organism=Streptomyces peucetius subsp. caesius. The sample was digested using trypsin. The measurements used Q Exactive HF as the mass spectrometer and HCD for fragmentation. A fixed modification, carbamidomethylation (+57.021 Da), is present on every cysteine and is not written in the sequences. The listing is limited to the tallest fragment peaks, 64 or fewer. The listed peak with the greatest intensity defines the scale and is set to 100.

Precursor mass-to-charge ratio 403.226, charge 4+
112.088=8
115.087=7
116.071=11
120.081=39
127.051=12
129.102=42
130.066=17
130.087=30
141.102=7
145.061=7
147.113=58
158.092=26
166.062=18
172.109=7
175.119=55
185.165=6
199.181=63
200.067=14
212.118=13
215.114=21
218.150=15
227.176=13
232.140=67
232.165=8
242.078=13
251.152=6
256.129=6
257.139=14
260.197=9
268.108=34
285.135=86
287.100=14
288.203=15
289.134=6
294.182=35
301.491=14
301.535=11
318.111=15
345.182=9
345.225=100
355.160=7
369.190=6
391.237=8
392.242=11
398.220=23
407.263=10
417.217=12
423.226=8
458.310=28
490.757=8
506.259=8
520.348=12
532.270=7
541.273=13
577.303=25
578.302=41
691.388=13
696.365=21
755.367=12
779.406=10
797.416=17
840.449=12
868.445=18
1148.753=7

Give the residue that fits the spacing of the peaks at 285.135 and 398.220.
The separation is 113.085, consistent with leucine or isoleucine (L/I) at residue mass 113.084.

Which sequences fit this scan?
FHLVDRPDTALLGR
Match confidence: confident

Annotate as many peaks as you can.
345.225,y3
285.135,b2
232.140,y2
175.119,y1
120.081,immonium F
458.310,y4
158.092,y1-NH3
398.220,b3
215.114,y2-NH3
257.139,a2
541.273,b9^2
112.088,immonium R-NH3
490.757,b8^2
532.270,b9-H2O^2
369.190,internal-DRP

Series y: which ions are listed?
y1, y2, y3 and y4.

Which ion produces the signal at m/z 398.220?
The signal at m/z 398.220 is annotated b3: the first 3 residues (FHL), charge 1+.

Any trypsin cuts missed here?
Zero missed sites.